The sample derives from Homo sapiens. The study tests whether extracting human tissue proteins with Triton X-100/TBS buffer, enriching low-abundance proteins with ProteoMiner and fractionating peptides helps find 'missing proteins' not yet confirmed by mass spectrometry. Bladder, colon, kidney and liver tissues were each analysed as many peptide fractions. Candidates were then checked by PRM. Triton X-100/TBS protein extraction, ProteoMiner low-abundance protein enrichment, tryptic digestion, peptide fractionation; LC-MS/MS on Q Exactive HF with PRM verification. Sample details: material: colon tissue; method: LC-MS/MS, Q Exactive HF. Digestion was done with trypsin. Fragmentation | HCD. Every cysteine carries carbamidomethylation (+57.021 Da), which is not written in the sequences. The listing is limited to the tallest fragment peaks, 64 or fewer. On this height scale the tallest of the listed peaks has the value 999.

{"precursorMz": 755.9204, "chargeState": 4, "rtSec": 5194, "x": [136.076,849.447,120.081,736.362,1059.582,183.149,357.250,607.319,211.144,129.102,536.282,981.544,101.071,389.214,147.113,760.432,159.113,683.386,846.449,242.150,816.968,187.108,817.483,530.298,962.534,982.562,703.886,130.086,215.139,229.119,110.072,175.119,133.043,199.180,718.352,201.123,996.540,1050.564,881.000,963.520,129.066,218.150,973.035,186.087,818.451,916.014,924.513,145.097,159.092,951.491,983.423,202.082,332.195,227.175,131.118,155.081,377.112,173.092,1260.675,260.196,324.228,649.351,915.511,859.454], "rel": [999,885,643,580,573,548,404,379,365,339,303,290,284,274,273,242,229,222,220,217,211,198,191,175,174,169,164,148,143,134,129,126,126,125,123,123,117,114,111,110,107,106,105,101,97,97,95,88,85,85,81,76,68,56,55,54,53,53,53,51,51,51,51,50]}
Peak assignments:
147.113  y1+
218.150  y2+
332.195  y3+
389.214  y4+
536.282  y5+
607.319  y6+
736.362  y7+
849.447  y8+
962.534  y9+
1059.582  y10+
530.298  y10++
1260.675  y12+
187.108  b2+
951.491  b10+
1050.564  b11+
703.886  b14++
760.432  b15++
816.968  b16++
881.000  b17++
924.513  b18++
981.544  b19++
129.102  y1-H2O+
130.086  y1-NH3+
201.123  y2-NH3+
718.352  y7-H2O+
915.511  b18-H2O++
916.014  b18-NH3++
973.035  b19-NH3++
159.113  a2+
183.149  PL-CO internal
186.087  NA internal
199.180  II-CO internal
202.082  SN internal
211.144  PL internal
227.175  II internal
229.119  DI internal
242.150  LQ internal
324.228  PLL internal
101.071  Q immonium
110.072  H immonium
120.081  F immonium
Leading candidate: VSGGGTKVQHVKDIILQSNPLLEAFGNAK (confidence 99%)
Mods: none | Monoisotopic mass: 3019.6455 Da | Explained intensity: 72% | Bonds covered: 18 of 28 | Protein match: Unconventional myosin-Ie (MYO1E, Q12965) | Position in protein: 132-160 | Protein's organism: Homo sapiens | Precursor neutral mass: 3019.652 Da | Stretches of unproven order: V1-S2, G3-H10, K12-I14